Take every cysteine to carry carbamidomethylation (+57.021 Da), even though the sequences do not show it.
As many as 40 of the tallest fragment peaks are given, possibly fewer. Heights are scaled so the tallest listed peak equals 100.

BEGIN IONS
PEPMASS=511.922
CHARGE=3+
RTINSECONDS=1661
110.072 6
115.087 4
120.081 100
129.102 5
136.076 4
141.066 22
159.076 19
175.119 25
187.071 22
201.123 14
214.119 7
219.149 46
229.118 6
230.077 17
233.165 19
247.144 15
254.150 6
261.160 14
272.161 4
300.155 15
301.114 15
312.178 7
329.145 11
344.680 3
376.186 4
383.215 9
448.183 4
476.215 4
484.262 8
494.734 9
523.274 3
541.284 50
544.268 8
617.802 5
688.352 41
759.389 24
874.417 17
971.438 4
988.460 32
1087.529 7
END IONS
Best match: ADIFVNDAFGTAHR
P(correct): 99%
Mods: none; Calculated monoisotopic mass: 1532.7372 Da; Bond coverage: 12 of 13; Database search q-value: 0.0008; Organism: Thermoclostridium stercorarium; Neutral mass: 1532.744 Da; Peptide ends: one end was not made by the enzyme; Order taken from the database: A1-D2
Interpreted peaks: {"immonium H": 110.072, "immonium F": 120.081, "a2": 159.076, "y1": 175.119, "b2": 187.071, "DI-CO internal": 201.123, "VN internal": 214.119, "FV-CO internal": 219.149, "DI internal": 229.118, "ND internal": 230.077, "IF-CO internal": 233.165, "FV internal": 247.144, "IF internal": 261.160, "a3": 272.161, "b3": 300.155, "NDA internal": 301.114, "y2": 312.178, "VND internal": 329.145, "y6(2+)": 344.680, "DIF internal": 376.186, "y3": 383.215, "NDAF internal": 448.183, "FVND internal": 476.215, "y4": 484.262, "y9(2+)": 494.734, "y5-H2O": 523.274, "y5": 541.284, "y10(2+)": 544.268, "y11(2+)": 617.802, "y6": 688.352, "y7": 759.389, "y8": 874.417, "y9-NH3": 971.438, "y9": 988.460, "y10": 1087.529}

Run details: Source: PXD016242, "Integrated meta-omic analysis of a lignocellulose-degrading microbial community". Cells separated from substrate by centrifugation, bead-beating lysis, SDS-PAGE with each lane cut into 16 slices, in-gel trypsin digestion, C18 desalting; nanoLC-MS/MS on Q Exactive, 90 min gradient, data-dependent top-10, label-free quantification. Sample conditions: organism: SEM1b microbial consortium (Ruminiclostridium thermocellum, Coprothermobacter proteolyticus, Methanothermobacter thermautotrophicus and others); material: cells from culture; medium: spruce cellulose medium; time: 38 h. enzyme=trypsin. Fragment spectra were generated by HCD and measured on Q Exactive.